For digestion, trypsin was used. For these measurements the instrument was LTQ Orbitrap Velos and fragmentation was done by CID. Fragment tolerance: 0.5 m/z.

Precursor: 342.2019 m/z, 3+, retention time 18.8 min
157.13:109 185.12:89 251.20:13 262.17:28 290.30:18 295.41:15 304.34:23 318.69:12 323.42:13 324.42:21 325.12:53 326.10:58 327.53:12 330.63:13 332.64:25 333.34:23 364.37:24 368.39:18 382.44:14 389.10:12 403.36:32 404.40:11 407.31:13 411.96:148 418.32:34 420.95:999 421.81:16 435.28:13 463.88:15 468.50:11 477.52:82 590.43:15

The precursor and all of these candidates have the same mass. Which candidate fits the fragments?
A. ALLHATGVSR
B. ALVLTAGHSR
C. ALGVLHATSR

Choice A (ALLHATGVSR). The number of matched b and y ions is 12 for A, 5 for B and 5 for C.

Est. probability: 99%
Marked peaks:
262.17: y2
418.32: y4
364.37: y7^2
420.95: y8^2
477.52: y9^2
185.12: b2
304.34: b6^2
332.64: b7^2
411.96: y8-18^2
157.13: a2 or y1-18